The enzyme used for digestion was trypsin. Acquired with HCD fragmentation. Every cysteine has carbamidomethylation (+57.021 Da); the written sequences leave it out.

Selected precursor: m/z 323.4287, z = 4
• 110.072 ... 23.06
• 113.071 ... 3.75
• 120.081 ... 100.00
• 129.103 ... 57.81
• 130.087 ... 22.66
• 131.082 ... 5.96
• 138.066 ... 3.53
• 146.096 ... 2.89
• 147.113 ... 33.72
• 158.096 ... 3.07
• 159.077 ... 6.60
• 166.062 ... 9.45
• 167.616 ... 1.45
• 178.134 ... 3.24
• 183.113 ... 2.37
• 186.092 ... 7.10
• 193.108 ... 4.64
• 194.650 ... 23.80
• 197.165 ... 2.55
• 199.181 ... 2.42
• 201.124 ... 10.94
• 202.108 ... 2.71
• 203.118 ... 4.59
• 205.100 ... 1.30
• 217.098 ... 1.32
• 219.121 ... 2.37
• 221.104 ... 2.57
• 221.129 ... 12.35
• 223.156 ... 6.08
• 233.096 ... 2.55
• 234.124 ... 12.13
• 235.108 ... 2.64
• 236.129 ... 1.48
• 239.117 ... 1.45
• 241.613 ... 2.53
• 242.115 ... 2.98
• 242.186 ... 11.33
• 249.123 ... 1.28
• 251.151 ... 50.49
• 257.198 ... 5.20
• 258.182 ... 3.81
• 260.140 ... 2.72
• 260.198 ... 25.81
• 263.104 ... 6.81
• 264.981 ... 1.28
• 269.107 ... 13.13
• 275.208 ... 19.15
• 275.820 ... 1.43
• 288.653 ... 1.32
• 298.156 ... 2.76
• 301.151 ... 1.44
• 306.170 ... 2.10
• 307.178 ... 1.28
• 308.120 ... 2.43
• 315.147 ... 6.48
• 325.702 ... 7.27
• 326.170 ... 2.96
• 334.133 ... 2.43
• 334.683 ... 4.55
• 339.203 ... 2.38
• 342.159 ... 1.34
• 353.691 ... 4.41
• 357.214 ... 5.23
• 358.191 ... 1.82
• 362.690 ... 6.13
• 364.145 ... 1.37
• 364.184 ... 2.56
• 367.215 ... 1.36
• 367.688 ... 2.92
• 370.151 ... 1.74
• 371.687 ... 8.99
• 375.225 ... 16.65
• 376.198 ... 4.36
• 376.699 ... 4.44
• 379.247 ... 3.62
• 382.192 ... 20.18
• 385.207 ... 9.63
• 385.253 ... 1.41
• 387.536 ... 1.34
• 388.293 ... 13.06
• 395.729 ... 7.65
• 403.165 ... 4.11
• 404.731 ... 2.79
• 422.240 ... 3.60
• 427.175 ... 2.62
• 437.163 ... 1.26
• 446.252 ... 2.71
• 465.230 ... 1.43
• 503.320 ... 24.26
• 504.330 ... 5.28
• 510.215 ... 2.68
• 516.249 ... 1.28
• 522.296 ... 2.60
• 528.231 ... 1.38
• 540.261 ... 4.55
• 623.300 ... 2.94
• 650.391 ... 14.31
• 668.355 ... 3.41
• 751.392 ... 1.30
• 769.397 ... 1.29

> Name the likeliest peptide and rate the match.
{"LHMTGTFDLKK": 0.99}

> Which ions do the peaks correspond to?
110.072 is imm H, 120.081 is imm F, 129.103 is y1-18, 130.087 is y1-17, 131.082 is internal TG-28, 147.113 is y1, 159.077 is internal TG, 194.650 is y3(2+), 205.100 is internal MT-28, 221.129 is internal TF-28, 223.156 is a2, 233.096 is internal MT, 235.108 is internal FD-28, 242.186 is internal LK, 249.123 is internal TF, 251.151 is b2, 257.198 is y2-18, 258.182 is y2-17, 263.104 is internal FD, 269.107 is internal HM, 275.208 is y2, 325.702 is y5(2+), 357.214 is internal DLK, 364.184 is b3-18, 367.215 is y6-18(2+), 382.192 is b3, 388.293 is y3, 395.729 is y7-18(2+), 404.731 is y7(2+), 427.175 is internal HMTG, 446.252 is y8-18(2+), 465.230 is b4-18, 503.320 is y4, 540.261 is b5, 623.300 is b6-18, 650.391 is y5

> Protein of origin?
Serpin A12 (SERPINA12, Q8IW75), residues 311 to 321.

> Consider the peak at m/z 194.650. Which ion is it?
That's y3(2+) at m/z 194.650, in other words the last 3 residues (LKK), charge 2+.

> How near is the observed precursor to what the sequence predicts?
Computed m/z 323.4273, giving +4.3 ppm error.

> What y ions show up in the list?
y1, y2, y3, y4, y5 and y7.